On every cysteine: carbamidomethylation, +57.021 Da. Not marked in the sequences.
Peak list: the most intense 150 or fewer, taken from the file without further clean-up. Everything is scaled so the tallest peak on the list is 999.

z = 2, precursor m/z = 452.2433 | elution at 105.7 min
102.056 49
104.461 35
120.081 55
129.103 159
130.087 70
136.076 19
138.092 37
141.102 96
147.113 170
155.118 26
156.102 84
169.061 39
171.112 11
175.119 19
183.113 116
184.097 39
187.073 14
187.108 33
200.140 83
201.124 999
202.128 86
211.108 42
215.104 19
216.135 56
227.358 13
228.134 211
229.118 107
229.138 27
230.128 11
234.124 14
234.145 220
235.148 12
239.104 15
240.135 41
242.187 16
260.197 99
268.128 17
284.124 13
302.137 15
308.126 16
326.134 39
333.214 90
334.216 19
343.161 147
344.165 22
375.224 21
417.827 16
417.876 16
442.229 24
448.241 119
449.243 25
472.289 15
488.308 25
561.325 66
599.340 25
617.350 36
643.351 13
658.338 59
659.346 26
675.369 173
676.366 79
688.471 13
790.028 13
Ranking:
1) DLNLDVSK (firm, 99%)
Elemental formula: C38H66N10O15 | Precursor error: +1.3 ppm | Intensity explained: 75% | Source protein: Glutamate dehydrogenase (gdhA, A0ABR4RHF3) | Position in protein: 217-224 | Taxon: Bordetella bronchiseptica | Stretches of unproven order: D1-L2
Fragment matches: 129.103 is y1-18; 130.087 is y1-17; 147.113 is y1; 187.108 is int VS; 200.140 is int LN-28; 201.124 is a2; 202.128 is a2 isotope; 211.108 is b2-18; 215.104 is int DV; 216.135 is y2-18; 228.134 is int LN; 229.118 is b2; 229.138 is int LN isotope; 234.145 is y2; 235.148 is y2 isotope; 284.124 is int DVS-18; 302.137 is int DVS; 326.134 is b3-17; 333.214 is y3; 334.216 is y3 isotope; 343.161 is b3; 344.165 is b3 isotope; 442.229 is int NLDV; 448.241 is y4; 449.243 is y4 isotope; 561.325 is y5; 658.338 is y6-17; 659.346 is y6-17 isotope; 675.369 is y6; 676.366 is y6 isotope

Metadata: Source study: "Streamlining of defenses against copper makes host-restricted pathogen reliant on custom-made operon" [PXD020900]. Source species: Bordetella bronchiseptica. Recorded for this sample: material: cells; medium: Stainer-Scholte medium. The sample was digested using trypsin. Acquisition instrument: Q Exactive.